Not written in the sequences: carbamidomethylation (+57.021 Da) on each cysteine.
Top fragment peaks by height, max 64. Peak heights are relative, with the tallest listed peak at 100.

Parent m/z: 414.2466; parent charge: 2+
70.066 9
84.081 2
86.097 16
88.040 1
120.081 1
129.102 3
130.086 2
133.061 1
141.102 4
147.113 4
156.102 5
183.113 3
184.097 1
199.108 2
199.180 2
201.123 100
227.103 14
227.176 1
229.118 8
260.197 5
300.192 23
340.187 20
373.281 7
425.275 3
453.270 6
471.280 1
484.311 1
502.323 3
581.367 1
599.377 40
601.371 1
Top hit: no reliable match

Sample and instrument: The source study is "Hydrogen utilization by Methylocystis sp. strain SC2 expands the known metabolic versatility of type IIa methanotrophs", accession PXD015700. Source organism: Methylocystis hydrogenophila. Experimental condition: strain: SC2; material: cells. For digestion, trypsin was used. Recorded on Q Exactive.